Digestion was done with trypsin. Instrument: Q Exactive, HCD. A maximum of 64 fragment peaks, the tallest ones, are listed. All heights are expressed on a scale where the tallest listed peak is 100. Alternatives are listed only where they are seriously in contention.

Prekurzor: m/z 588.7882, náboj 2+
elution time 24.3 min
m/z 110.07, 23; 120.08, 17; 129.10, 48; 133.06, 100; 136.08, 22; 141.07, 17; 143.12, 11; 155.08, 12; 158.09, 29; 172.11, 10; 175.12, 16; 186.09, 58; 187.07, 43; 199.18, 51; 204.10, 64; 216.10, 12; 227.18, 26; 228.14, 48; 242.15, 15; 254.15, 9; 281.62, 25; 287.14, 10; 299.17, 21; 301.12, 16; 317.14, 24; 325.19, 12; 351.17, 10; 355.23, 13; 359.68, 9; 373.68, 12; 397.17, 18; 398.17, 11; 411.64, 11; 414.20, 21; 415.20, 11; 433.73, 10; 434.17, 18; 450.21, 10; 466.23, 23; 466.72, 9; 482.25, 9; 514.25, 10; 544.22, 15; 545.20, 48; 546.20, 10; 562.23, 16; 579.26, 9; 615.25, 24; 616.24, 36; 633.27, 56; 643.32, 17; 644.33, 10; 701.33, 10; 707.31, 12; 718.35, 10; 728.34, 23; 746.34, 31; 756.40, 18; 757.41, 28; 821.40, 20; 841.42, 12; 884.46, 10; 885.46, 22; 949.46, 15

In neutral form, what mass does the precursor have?
The value is 1175.562 Da, the product of (m/z − 1.00728) and 2.

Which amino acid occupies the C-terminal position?
Residue: asparagine (N).

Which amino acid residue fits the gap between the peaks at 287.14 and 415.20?
They sit 128.06 apart, and that matches glutamine (Q) (residue mass 128.06).

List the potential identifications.
QASQM[Oxidation]AILNAN
Estimated probability: 99%

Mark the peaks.
133.06 -> y1, 172.11 -> a2, 186.09 -> y2-H2O, 187.07 -> y2-NH3, 204.10 -> y2, 287.14 -> b3, 299.17 -> int(LNA), 301.12 -> y3-NH3, 398.17 -> b4-NH3, 414.20 -> y4-NH3, 415.20 -> b4, 434.17 -> int(ASQM[Oxidation]), 544.22 -> b5-H2O, 545.20 -> b5-NH3, 562.23 -> b5, 615.25 -> b6-H2O, 616.24 -> b6-NH3, 633.27 -> b6, 718.35 -> a7, 728.34 -> b7-H2O, 746.34 -> b7, 841.42 -> b8-H2O

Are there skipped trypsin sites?
No, none.

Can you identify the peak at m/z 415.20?
The identity of the m/z 415.20 peak is b4: the first 4 residues (QASQ), charge 1+.

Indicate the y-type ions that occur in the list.
y1 and y2.